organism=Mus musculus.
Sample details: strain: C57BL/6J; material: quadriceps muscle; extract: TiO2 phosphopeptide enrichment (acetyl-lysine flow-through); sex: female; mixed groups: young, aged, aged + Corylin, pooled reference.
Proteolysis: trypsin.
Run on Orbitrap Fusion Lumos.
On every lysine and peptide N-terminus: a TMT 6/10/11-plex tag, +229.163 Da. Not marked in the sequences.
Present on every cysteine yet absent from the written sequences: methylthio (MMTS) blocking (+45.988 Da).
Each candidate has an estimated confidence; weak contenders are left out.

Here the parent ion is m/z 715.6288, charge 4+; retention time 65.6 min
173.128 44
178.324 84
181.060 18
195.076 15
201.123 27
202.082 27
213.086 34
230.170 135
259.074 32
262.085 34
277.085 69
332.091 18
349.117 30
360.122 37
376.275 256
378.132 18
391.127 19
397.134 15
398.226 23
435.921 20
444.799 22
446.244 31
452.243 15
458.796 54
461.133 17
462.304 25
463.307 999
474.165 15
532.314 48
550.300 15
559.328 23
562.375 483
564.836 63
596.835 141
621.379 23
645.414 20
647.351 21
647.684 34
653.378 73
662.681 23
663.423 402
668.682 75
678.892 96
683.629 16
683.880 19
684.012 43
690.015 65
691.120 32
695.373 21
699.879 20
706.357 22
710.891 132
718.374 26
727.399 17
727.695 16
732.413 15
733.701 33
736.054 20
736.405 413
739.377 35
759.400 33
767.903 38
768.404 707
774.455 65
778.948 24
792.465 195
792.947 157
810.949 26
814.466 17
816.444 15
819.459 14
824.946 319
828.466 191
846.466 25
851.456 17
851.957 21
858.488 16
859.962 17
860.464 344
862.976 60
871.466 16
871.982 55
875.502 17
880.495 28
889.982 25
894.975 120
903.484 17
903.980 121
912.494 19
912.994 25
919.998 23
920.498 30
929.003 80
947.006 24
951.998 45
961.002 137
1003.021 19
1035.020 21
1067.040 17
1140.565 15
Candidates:
1. SELKM(ox)EIDDLASNM(ox)ETVSK (confident, 99%)
Modified residues: oxidation on M5 and oxidation on M14; Monoisotopic mass: 2858.4862 Da; Precursor error: -0.0 ppm; Intensity explained: 68%; Bond coverage: 17 of 18; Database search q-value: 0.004; From protein: Myosin-4 (Myh4, Q5SX39); Residues: 1226-1244
Fragment annotation: 173.13: int TV-CO, 201.12: int TV, 202.08: int SN, 230.17: tag ion, 259.07: int M(ox)E-H2O, 262.09: int NM(ox), 277.09: int M(ox)E, 349.12: int SNM(ox), 360.12: int M(ox)ET-H2O, 376.28: y1, 378.13: int M(ox)ET, 391.13: int NM(ox)E, 446.24: b2, 458.80: b4^2, 463.31: y2, 532.31: b5^2, 559.33: b3, 562.38: y3, 596.84: b6^2, 645.41: y4-H2O, 653.38: b7^2, 663.42: y4, 710.89: b8^2, 759.40: b9-H2O^2, 768.40: b9^2, 774.46: y5-H2O, 792.47: y5, 824.95: b10^2, 851.46: b11-H2O^2, 851.96: b11-NH3^2, 860.46: b11^2, 875.50: y6-CH4SO, 894.98: b12-H2O^2, 903.98: b12^2, 952.00: b13-H2O^2, 961.00: b13^2